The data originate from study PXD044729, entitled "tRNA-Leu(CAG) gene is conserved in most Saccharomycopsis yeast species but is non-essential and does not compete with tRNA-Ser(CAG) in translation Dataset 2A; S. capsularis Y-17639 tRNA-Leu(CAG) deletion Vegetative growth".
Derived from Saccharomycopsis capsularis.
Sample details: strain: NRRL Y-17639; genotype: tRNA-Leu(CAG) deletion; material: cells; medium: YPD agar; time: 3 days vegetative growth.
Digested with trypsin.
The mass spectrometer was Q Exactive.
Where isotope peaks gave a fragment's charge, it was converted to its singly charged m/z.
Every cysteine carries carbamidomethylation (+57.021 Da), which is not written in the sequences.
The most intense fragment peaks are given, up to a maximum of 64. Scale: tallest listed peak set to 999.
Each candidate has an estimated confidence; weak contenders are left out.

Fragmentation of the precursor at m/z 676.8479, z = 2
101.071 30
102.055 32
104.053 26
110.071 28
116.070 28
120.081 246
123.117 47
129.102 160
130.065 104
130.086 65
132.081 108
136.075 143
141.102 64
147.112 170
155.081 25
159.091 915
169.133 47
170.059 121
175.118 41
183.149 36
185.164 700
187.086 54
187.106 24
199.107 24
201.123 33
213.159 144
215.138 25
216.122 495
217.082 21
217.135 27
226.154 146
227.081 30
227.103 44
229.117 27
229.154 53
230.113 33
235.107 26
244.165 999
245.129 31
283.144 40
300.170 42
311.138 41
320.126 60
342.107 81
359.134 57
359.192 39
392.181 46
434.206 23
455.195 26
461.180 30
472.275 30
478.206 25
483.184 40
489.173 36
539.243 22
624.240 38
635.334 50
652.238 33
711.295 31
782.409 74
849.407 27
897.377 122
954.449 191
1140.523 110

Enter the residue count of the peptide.
11 residues long.

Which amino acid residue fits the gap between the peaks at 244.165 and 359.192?
Taking the difference yields 115.027, in agreement with aspartate (D), residue mass 115.027.

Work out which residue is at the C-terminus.
K, that is, lysine.

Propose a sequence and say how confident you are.
VLWGDFYLDPK, 99%

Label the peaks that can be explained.
147.112 y1; 244.165 y2; 359.192 y3; 472.275 y4; 635.334 y5; 782.409 y6; 954.449 y8; 1140.523 y9; 213.159 b2; 129.102 y1-H2O; 130.086 y1-NH3; 226.154 y2-H2O; 185.164 a2; 201.123 LD-CO internal; 229.117 LD internal; 283.144 FY-CO internal; 300.170 LW internal; 311.138 FY internal; 320.126 GDF internal; 359.134 WGD internal; 392.181 YLD internal; 483.184 GDFY internal; 120.081 Imm-F; 136.075 Imm-Y; 159.091 Imm-W